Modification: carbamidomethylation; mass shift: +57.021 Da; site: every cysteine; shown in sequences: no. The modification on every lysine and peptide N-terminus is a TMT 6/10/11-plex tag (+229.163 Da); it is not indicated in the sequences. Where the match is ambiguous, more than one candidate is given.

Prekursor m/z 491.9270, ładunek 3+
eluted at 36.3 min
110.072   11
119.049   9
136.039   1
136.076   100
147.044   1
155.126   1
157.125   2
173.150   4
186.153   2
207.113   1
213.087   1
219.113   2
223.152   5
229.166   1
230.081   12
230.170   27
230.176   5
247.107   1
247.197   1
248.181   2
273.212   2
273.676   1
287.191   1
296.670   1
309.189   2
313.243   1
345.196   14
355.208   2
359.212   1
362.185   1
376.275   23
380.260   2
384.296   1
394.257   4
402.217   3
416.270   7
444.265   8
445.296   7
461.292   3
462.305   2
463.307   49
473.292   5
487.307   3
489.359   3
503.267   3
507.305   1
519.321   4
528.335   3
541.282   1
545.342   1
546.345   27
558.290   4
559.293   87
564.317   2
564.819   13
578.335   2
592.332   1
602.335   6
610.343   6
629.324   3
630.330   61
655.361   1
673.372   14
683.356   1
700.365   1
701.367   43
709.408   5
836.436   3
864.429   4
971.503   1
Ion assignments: {"136.076": "Y immonium", "223.152": "y2-H2O²⁺", "230.170": "whole tag", "296.670": "y3-H2O²⁺", "345.196": "b1", "376.275": "y1", "416.270": "a2", "444.265": "b2", "445.296": "y2-H2O", "463.307": "y2", "541.282": "b3-H2O", "546.345": "y3-CH4SO", "559.293": "b3", "592.332": "y3-H2O", "602.335": "a4", "610.343": "y3", "630.330": "b4", "673.372": "a5", "683.356": "b5-H2O", "701.367": "b5", "709.408": "y4-CH4SO", "836.436": "a6", "864.429": "b6"}
Possible identities: {"DVDAAYM[+15.9949]SK": "99%"}
Modified residues: oxidation on M7
Share of listed intensity explained: 79%
Backbone bonds with an ion: 8 of 8
Protein: Keratin, type II cytoskeletal 7 (KRT7, P08729)
Protein's organism: Homo sapiens
Order taken from the database: none

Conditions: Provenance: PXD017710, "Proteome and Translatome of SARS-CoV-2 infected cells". The sample is from Homo sapiens. Sample conditions: run type: fraction series; material: cells; fraction: 3. The protease here was trypsin. Tandem mass spectra were obtained on Q Exactive HF by means of HCD fragmentation.